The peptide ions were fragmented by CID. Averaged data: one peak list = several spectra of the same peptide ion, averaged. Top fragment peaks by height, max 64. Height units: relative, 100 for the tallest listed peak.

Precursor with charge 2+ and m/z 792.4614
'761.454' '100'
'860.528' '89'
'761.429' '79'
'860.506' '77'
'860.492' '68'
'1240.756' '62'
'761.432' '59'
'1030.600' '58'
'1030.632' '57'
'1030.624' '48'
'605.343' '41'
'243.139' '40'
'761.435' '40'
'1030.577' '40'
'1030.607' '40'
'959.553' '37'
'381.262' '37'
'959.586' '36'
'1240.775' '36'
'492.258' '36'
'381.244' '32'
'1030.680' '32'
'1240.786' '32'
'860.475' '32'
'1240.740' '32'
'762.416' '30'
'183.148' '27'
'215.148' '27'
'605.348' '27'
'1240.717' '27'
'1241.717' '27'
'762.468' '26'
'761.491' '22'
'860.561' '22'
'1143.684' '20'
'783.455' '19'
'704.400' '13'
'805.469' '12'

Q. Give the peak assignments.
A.
860.492: y8+
761.432: y7+
605.343: y5+
243.139: b2+
1030.607: y10+
959.553: y9+
492.258: y4+
381.244: internal PIAV
1240.740: y12+
1143.684: y11+
783.455: precursor-H2O++
704.400: y6+
805.469: b8-H2O+

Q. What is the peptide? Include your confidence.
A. IETPIAVVGVIGPYR
Chance of being right: 0.99